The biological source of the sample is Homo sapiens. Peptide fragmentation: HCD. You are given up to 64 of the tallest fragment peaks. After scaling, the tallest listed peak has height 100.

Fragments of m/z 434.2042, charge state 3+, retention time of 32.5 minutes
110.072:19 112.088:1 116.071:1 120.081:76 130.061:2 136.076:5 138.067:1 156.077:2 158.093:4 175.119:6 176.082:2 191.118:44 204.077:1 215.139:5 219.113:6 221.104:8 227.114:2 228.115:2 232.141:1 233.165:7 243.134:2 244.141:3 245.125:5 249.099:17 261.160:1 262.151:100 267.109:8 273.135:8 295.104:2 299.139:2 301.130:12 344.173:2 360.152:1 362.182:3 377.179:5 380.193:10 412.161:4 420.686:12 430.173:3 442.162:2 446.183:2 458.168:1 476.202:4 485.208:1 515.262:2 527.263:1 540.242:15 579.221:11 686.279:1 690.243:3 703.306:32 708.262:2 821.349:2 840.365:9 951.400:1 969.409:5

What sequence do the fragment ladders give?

The precursor has m/z 434.2042 and charge 3+, which gives a neutral mass of 1299.591 Da.

y ions read from the C-terminal end; the starting point is water plus a proton (19.018):
y1 175.119: +156.101 = R
y2 262.151: +87.032 = S
y3 377.179: +115.028 = D
y4 540.242: +163.063 = Y
y5 703.306: +163.064 = Y
y6 840.365: +137.059 = H
y7 969.409: +129.044 = E
From: last y ion; to: whole peptide (MH+); difference: 331.19 = an unassigned stretch

Sequence with mass gaps: (331.19 Da)EHYYDSR.

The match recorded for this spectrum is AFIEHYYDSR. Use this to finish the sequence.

The gap of 331.19 is AFI, calculated 331.190.
Peptide mass: 1299.588 Da (calculated).

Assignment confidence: firm, 99%
What each peak is:
mz,ion
175.119,y1+
262.151,y2+
377.179,y3+
540.242,y4+
703.306,y5+
840.365,y6+
420.686,y6++
969.409,y7+
485.208,y7++
219.113,b2+
158.093,y1-NH3+
244.141,y2-H2O+
245.125,y2-NH3+
360.152,y3-NH3+
686.279,y5-NH3+
951.400,y7-H2O+
476.202,y7-H2O++
191.118,a2+
215.139,internal IE-CO
233.165,internal FI-CO
243.134,internal IE
249.099,internal EH-H2O
261.160,internal FI
267.109,internal EH
273.135,internal HY-CO
301.130,internal HY
362.182,internal IEH-H2O
380.193,internal IEH
412.161,internal EHY-H2O
430.173,internal EHY
442.162,internal YYD
527.263,internal FIEH
579.221,internal HYYD
110.072,immonium H
112.088,immonium R-NH3
120.081,immonium F
136.076,immonium Y